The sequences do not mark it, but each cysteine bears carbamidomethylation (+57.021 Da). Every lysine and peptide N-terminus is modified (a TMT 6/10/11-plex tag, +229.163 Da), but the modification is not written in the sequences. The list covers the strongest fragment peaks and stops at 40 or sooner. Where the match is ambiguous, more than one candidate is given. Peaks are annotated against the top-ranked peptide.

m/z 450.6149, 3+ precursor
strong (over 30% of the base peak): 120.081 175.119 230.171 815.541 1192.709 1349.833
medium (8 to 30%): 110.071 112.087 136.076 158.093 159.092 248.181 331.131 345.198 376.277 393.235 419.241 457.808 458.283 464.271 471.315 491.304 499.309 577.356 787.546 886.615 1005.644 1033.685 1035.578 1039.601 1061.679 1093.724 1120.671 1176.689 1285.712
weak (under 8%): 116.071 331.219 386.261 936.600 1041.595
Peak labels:
- y1 +R, 175.119
- y6, 1005.644
- b1 +D, 345.198
- b2 +I, 458.283
- b3 +K, 815.541
- b4++ +V, 457.808
- b5 +F, 1061.679
- y1-NH3, 158.093
- a3, 787.546
- a5, 1033.685
- prec, 1349.833
- immonium R-NH3, 112.087
- immonium F, 120.081
- whole tag, 230.171
Best candidate: DIKVFNR
Confidence in the match: secure
Mods: only the fixed ones | Elemental formula: C56[13C]8H106N14[15N]2O15 | Calculated mass: 1348.8233 Da | From protein: Prolow-density lipoprotein receptor-related protein 1 (LRP1, Q07954) | Location: 2144-2150 | Order not fixed by the main ion series: none

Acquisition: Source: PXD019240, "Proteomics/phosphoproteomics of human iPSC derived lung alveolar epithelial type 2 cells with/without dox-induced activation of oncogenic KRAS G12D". Sample source (organism): Homo sapiens. Sample conditions: strain: iPSC line with NKX2-1 GFP and SFTPC tdTomato reporters; material: iPSC-derived alveolar epithelial type 2 cells; genotype: doxycycline-inducible KRAS G12D in AAVS1; extract: whole proteome; tmt mix: doxycycline vs vehicle. Digestion: trypsin. Mass spectrometer used: Q Exactive HF-X. Charge deconvolution was applied to those fragments whose charge was readable.